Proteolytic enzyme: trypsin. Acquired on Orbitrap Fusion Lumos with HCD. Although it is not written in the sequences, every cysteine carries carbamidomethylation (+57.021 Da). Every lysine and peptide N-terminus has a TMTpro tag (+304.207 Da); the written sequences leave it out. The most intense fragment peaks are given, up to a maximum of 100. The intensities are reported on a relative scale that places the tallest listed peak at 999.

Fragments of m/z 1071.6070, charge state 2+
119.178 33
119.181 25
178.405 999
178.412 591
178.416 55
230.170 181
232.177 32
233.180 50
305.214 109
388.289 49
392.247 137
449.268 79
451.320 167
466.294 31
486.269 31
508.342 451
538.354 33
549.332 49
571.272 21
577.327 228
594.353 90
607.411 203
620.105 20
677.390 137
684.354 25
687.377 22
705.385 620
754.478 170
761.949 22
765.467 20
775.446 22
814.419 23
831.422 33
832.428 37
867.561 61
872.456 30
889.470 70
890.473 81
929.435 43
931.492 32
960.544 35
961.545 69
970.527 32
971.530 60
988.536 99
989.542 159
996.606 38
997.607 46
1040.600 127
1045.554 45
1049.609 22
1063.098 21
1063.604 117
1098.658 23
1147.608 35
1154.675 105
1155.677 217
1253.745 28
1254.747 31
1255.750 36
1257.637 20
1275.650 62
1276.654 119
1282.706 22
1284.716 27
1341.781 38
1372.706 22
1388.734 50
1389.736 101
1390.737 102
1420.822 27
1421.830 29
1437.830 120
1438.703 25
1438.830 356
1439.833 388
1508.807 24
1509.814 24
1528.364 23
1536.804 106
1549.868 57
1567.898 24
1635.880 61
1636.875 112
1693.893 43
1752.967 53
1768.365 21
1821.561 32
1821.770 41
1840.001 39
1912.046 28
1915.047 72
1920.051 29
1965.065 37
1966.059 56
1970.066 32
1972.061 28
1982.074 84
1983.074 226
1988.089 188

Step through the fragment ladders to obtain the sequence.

The precursor appears at m/z 1071.6070 with charge 2+; its neutral mass is 2141.199 Da.

From the C-terminus, the y series, with water plus one proton (19.018) as its origin:
y1 451.320: +432.302 = K(+304.21)
y2 508.342: +57.022 = G
y3 607.411: +99.069 = V
y4 754.478: +147.067 = F
y5 867.561: +113.083 = L/I
y6 996.606: +129.045 = E
y8 1154.675: +158.069 = a gap consistent with A + S, or G + T
y9 1253.745: +99.070 = V
y11 1437.830: +184.085 = a gap consistent with P + S
Subtract the last y ion from the whole peptide (MH+): 704.38 = a gap (residues unknown)

The b series goes from the N-terminus, and its starting value is a proton (1.007):
b1 392.247: +391.240 = S with the terminal +304.21
b2 449.268: +57.021 = G
b3 577.327: +128.059 = Q
b4 705.385: +128.058 = Q
b6 889.470: +184.085 = a gap consistent with P + S
b7 988.536: +99.066 = V
b8 1045.554: +57.018 = G
b10 1275.650: +230.096 = a gap consistent with E + T, or M + V
b11 1388.734: +113.084 = L/I

Between the cleavages of b 1045.554 and y 996.606, by the precursor mass: 101.05 = T

So far the sequence reads SGQQ{184.085}VGTELFVGK, with masses in place of the unread parts. Each L may be isoleucine.

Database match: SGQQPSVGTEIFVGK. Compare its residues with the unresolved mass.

184.085 = PS (calculated 184.085)
Whole peptide: calculated 2141.198 Da, measured 2141.199.

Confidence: 0.99
Labelled peaks:
  451.320 y1
  508.342 y2
  607.411 y3
  754.478 y4
  867.561 y5
  996.606 y6
  549.332 y7++
  1154.675 y8
  1253.745 y9
  1437.830 y11
  392.247 b1
  449.268 b2
  577.327 b3
  705.385 b4
  889.470 b6
  988.536 b7
  1045.554 b8
  1275.650 b10
  1388.734 b11
  687.377 b4-H2O
  970.527 b7-H2O
  1257.637 b10-H2O
  677.390 a4
  960.544 a7
  1063.098 parent-NH3++
  571.272 int(PSVGTE)
  305.214 intact tag
  997.607 y6 isotope
  1254.747 y9 isotope
  1255.750 y9 2nd isotope